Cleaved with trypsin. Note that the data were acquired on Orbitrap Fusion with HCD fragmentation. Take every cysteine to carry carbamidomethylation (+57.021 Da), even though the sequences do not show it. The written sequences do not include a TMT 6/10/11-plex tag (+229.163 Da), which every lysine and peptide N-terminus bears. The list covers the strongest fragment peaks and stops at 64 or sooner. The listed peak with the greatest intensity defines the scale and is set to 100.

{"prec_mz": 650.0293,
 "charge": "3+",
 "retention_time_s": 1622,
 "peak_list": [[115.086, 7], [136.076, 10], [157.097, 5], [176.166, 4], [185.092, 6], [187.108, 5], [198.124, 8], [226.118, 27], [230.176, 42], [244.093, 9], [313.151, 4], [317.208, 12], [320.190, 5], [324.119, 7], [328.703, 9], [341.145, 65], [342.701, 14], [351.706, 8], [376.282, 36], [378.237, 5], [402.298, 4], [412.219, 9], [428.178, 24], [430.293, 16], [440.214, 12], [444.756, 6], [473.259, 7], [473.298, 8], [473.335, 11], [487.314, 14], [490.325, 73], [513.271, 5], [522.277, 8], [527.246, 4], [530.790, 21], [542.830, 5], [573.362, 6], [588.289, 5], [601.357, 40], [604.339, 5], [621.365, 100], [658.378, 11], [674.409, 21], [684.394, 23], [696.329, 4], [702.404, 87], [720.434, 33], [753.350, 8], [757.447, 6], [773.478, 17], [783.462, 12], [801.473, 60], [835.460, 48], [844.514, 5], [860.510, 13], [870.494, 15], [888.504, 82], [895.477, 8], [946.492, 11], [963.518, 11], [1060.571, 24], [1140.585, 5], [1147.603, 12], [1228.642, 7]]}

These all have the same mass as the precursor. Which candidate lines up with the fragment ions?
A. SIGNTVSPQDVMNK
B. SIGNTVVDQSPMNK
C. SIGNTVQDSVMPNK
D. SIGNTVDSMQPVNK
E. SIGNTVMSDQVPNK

The answer is A. A count of matched b and y ions gives 17 for A, 10 for B, 9 for C, 9 for D and 9 for E.

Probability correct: 0.99
Annotated peaks:
157.097 → int(SP-CO)
185.092 → int(SP)
187.108 → int(VS)
198.124 → int(PQ-CO)
226.118 → int(PQ)
244.093 → int(QD)
313.151 → int(SPQ)
317.208 → b1
341.145 → int(PQD)
376.282 → y1
402.298 → a2
412.219 → int(VSPQ)
430.293 → b2
473.259 → y6-H2O²⁺
473.298 → y2-NH3
487.314 → b3
490.325 → y2
522.277 → y7-NH3²⁺
530.790 → y7²⁺
573.362 → a4
601.357 → b4
604.339 → y3-NH3
621.365 → y3
674.409 → a5
684.394 → b5-H2O
702.404 → b5
720.434 → y4
773.478 → a6
783.462 → b6-H2O
801.473 → b6
835.460 → y5
860.510 → a7
870.494 → b7-H2O
888.504 → b7
946.492 → y6-NH3
963.518 → y6
1060.571 → y7
1147.603 → y8
1228.642 → b10